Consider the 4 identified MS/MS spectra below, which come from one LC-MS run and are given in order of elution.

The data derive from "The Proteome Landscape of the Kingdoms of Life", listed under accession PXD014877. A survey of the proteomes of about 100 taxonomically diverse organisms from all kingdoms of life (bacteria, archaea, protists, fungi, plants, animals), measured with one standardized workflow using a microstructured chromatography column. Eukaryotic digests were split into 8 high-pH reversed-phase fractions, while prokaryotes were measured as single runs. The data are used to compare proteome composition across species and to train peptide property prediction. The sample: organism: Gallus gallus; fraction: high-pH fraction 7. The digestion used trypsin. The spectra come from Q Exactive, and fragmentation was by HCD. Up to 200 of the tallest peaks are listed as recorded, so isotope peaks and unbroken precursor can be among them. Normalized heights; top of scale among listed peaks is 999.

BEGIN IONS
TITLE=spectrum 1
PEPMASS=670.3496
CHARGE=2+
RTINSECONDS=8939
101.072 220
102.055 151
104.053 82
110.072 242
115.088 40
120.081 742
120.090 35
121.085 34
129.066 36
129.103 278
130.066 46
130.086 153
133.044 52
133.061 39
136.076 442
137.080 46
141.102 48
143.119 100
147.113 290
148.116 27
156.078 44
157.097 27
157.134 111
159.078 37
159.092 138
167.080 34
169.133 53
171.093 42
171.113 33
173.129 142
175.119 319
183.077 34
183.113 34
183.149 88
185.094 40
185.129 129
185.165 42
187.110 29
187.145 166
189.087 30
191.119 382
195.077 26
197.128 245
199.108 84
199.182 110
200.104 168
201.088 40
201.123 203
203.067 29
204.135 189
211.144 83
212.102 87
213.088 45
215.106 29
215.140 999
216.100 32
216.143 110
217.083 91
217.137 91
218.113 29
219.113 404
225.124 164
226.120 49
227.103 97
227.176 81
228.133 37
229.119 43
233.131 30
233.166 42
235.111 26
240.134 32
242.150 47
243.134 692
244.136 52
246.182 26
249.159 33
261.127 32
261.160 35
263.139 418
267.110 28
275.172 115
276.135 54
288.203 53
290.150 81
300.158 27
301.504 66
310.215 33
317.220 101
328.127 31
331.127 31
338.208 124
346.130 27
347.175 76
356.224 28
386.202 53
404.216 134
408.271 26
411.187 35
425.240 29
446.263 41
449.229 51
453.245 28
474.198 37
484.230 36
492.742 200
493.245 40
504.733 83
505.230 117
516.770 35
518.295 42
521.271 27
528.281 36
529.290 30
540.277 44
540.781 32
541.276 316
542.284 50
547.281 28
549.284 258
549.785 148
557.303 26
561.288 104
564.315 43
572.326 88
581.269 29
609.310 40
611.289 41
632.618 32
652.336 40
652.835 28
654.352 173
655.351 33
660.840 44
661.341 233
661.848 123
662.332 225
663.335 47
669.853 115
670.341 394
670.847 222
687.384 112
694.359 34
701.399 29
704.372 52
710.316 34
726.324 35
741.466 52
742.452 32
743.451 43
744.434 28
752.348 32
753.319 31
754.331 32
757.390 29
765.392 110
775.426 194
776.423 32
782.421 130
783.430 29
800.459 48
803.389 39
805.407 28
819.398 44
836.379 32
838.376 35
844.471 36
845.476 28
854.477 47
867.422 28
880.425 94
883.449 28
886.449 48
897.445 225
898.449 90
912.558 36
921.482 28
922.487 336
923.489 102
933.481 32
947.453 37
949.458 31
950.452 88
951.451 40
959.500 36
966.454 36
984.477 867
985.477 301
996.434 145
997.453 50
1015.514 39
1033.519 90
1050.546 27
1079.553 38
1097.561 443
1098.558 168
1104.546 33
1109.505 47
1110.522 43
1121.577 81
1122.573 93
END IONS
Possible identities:
1) ELLSDQLHEGAK (99%)
Chemical formula: C57H94N16O21 | Precursor mass error: +5.0 ppm | Matched intensity: 43% | Protein match: Protein-L-isoaspartate(D-aspartate) O-methyltransferase (PCMT1, Q5F3N1)
Matched peaks:
- 101.072: immonium Q
- 102.055: a1
- 110.072: immonium H
- 129.066: int. GA
- 129.103: y1-H2O
- 130.086: y1-NH3
- 147.113: y1
- 148.116: y1 iso1
- 199.182: int. LL-CO
- 201.123: y2-NH3
- 203.067: int. SD
- 215.140: a2
- 216.143: a2 iso1
- 225.124: b2-H2O
- 227.176: int. LL
- 242.150: int. QL
- 243.134: b2
- 244.136: b2 iso1
- 267.110: int. HE
- 275.172: y3
- 331.127: int. SDQ
- 338.208: b3-H2O
- 386.202: y4-H2O
- 404.216: y4
- 425.240: b4-H2O
- 449.229: y8(2+)
- 484.230: y9-NH3(2+)
- 492.742: y9(2+)
- 493.245: y9(2+) iso1
- 540.277: y10-H2O(2+)
- 540.781: y10-H2O(2+) iso1
- 541.276: y5
- 542.284: y5 iso1
- 549.284: y10(2+)
- 549.785: y10(2+) iso1
- 654.352: y6
- 655.351: y6 iso1
- 661.341: precursor-H2O(2+)
- 661.848: precursor-H2O(2+) iso1
- 765.392: y7-NH3
- 782.421: y7
- 783.430: y7 iso1
- 880.425: y8-NH3
- 897.445: y8
- 898.449: y8 iso1
- 984.477: y9
- 985.477: y9 iso1
- 1079.553: y10-H2O
- 1097.561: y10
- 1098.558: y10 iso1
- 1104.546: b10-H2O

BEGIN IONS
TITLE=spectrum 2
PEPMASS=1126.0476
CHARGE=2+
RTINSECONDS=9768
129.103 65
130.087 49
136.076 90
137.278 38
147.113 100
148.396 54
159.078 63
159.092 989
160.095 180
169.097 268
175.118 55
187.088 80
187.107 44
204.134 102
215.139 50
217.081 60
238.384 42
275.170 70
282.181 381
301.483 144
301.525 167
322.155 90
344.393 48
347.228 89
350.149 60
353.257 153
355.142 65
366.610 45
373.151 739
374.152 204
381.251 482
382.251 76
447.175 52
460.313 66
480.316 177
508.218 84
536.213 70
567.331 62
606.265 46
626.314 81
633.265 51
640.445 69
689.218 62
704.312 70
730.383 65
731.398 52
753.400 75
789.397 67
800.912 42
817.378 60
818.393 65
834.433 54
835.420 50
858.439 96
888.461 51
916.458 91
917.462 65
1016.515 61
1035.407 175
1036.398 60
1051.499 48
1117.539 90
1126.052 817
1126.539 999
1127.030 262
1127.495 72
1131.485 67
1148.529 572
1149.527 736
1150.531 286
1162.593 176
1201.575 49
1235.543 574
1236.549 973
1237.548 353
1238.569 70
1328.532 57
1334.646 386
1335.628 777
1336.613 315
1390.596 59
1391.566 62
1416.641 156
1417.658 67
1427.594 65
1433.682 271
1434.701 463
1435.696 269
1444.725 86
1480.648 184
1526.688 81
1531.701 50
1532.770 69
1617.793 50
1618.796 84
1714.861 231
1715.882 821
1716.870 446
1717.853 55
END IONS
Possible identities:
1) ADWYPALVVSPSC[Carbamidomethyl]NDDITVK picked at isotope +1 (99%)
Chemical formula: C100H152N24O33S | Matched intensity: 50% | Protein match: AT-rich interactive domain-containing protein 4A (ARID4A, A0A8V0Z0L9)
Matched peaks:
- 129.103: y1-H2O
- 130.087: y1-NH3
- 136.076: immonium Y
- 147.113: y1
- 159.078: a2
- 159.092: immonium W
- 160.095: immonium W iso1
- 282.181: int. PAL
- 347.228: y3
- 355.142: b3-H2O
- 373.151: b3
- 374.152: b3 iso1
- 381.251: int. PALV
- 382.251: int. PALV iso1
- 460.313: y4
- 480.316: int. PALVV
- 508.218: a4
- 536.213: b4
- 633.265: b5
- 689.218: int. PSC[Carbamidomethyl]NDD
- 704.312: b6
- 800.912: y15-NH3(2+)
- 817.378: b7
- 888.461: a8
- 916.458: b8
- 917.462: b8 iso1
- 1131.485: y10-NH3
- 1148.529: y10
- 1149.527: y10 iso1
- 1150.531: y10 iso2
- 1235.543: y11
- 1236.549: y11 iso1
- 1237.548: y11 iso2
- 1334.646: y12
- 1416.641: y13-NH3
- 1433.682: y13
- 1617.793: y15
- 1618.796: y15 iso1
- 1714.861: y16

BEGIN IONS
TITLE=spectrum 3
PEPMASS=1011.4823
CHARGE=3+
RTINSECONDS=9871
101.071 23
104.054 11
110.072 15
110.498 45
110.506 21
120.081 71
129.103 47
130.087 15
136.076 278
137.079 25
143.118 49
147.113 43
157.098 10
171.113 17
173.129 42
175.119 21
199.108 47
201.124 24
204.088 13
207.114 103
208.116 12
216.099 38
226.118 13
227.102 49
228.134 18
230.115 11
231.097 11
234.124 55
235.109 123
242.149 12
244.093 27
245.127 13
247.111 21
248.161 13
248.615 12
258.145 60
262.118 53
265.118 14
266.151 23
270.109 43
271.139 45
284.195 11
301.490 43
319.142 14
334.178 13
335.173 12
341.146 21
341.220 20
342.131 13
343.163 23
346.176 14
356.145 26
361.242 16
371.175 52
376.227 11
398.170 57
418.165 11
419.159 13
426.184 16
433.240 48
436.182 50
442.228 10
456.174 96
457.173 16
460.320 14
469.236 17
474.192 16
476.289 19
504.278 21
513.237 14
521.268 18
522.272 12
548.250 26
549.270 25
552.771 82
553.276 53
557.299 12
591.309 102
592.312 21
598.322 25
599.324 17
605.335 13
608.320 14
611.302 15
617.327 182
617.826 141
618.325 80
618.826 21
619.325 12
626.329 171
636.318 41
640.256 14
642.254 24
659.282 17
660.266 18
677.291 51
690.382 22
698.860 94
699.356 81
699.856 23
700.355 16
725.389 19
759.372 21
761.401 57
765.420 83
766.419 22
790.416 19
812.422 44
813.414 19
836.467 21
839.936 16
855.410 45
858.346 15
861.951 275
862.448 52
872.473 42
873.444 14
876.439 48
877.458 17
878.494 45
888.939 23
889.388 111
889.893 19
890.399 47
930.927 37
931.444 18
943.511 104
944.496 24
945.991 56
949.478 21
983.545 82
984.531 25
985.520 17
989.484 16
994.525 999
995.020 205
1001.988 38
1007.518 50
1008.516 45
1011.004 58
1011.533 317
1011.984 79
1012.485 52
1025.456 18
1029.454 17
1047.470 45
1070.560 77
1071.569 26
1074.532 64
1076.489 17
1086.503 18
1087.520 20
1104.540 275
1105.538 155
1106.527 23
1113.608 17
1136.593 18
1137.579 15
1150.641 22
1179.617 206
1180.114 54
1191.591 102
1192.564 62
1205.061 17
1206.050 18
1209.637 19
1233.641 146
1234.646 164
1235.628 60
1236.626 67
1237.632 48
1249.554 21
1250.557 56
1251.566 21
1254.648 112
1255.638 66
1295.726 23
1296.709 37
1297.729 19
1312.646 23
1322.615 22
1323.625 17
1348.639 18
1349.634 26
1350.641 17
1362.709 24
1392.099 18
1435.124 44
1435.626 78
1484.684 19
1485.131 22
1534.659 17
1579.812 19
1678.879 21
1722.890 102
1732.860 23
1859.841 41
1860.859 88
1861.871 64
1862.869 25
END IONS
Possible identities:
1) SLGLSLGHAFSPSPGDADMSPMDAVSAGTQK picked at isotope +1 (99%)
Chemical formula: C128H203N35O46S2 | Matched intensity: 23% | Protein match: Neuron navigator 1 (NAV1, A0A8V1AD28)
Matched peaks:
- 101.071: immonium Q
- 104.054: immonium M
- 110.072: immonium H
- 120.081: immonium F
- 129.103: y1-H2O
- 130.087: y1-NH3
- 147.113: y1
- 173.129: a2
- 201.124: b2
- 216.099: int. SAG
- 230.115: int. AGT
- 244.093: int. GDA
- 258.145: b3
- 270.109: int. PGD
- 284.195: int. LGL
- 341.146: int. PGDA
- 433.240: y4
- 456.174: int. PGDAD
- 504.278: y5
- 552.771: y11(2+)
- 553.276: y11(2+) iso1
- 591.309: y6
- 592.312: y6 iso1
- 690.382: y7
- 761.401: y8
- 765.420: b8
- 766.419: b8 iso1
- 836.467: b9
- 855.410: b18(2+)
- 876.439: y9
- 889.388: y18(2+)
- 889.893: y18(2+) iso1
- 983.545: b10
- 989.484: y10-H2O
- 1070.560: b11
- 1071.569: b11 iso1
- 1087.520: y11-NH3
- 1104.540: y11
- 1105.538: y11 iso1
- 1236.626: b13-H2O
- 1237.632: b13-H2O iso1
- 1254.648: b13
- 1322.615: y13
- 1323.625: y13 iso1

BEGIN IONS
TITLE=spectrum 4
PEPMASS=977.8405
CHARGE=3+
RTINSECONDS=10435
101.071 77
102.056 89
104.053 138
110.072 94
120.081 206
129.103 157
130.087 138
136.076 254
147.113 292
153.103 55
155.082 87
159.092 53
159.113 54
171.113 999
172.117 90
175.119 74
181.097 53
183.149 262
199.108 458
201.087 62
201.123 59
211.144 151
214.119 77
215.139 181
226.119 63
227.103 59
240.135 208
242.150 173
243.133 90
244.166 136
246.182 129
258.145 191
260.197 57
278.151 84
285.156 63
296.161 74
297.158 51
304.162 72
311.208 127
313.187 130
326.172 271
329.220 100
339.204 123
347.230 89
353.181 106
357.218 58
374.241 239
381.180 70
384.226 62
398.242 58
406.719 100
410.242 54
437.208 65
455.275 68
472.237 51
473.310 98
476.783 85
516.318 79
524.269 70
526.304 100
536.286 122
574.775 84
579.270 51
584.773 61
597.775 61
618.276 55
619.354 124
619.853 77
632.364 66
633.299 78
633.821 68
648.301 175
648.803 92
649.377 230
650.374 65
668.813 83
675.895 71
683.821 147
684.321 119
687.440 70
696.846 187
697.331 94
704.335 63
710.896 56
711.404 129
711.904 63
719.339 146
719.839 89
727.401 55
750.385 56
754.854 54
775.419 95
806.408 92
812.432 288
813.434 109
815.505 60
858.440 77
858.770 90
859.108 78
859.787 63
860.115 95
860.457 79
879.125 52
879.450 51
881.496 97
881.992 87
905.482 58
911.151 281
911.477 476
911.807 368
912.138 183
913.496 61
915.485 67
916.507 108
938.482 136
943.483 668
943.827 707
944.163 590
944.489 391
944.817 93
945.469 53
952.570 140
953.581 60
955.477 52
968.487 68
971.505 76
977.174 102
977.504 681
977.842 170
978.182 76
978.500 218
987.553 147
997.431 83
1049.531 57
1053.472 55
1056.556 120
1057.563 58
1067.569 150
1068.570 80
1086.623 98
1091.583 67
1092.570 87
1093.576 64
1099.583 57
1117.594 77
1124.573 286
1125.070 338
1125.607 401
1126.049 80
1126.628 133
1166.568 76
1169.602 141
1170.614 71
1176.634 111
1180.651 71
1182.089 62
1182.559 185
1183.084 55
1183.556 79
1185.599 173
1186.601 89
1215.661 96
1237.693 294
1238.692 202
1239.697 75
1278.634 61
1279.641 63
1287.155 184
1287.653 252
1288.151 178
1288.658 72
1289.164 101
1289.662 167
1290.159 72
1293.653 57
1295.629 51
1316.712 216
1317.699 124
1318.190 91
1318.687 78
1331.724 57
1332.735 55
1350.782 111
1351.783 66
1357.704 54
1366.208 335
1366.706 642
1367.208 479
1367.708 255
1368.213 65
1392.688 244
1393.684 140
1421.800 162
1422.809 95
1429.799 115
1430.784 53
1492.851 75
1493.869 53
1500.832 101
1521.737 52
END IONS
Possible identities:
1) TPPGPEGGLC[Carbamidomethyl]SLEAAAALGLDHQTLVGAVK picked at isotope +2 (99%)
Chemical formula: C127H209N35O42S | Matched intensity: 35%
Matched peaks:
- 101.071: immonium Q
- 102.056: immonium E
- 110.072: immonium H
- 129.103: y1-H2O
- 130.087: y1-NH3
- 147.113: y1
- 159.113: y3(2+)
- 171.113: a2
- 172.117: a2 iso1
- 181.097: b2-H2O
- 199.108: b2
- 214.119: int. AAA
- 242.150: int. ALG
- 246.182: y2
- 278.151: b3-H2O
- 285.156: int. AAAA
- 296.161: b3
- 313.187: int. AALG
- 353.181: b4
- 357.218: y4-NH3
- 374.241: y4
- 381.180: int. PGPE
- 473.310: y5
- 476.783: y9(2+)
- 579.270: b6
- 619.354: y12(2+)
- 619.853: y12(2+) iso1
- 675.895: y13(2+)
- 687.440: y7
- 711.404: y14(2+)
- 711.904: y14(2+) iso1
- 806.408: b9
- 815.505: y8
- 952.570: y9
- 953.581: y9 iso1
- 971.505: precursor-NH3(3+)
- 977.174: precursor(3+)
- 977.504: precursor(3+) iso1
- 977.842: precursor(3+) iso2
- 978.182: precursor(3+) iso3
- 1053.472: b11
- 1067.569: y10
- 1068.570: y10 iso1
- 1166.568: b12
- 1180.651: y11
- 1237.693: y12
- 1238.692: y12 iso1
- 1239.697: y12 iso2
- 1278.634: b26(2+)
- 1317.699: y27(2+)
- 1318.190: y27(2+) iso1
- 1318.687: y27(2+) iso2
- 1350.782: y13
- 1351.783: y13 iso1
- 1357.704: y28-NH3(2+)
- 1366.208: y28(2+)
- 1366.706: y28(2+) iso1
- 1367.208: y28(2+) iso2
- 1367.708: y28(2+) iso3
- 1421.800: y14
- 1422.809: y14 iso1
- 1492.851: y15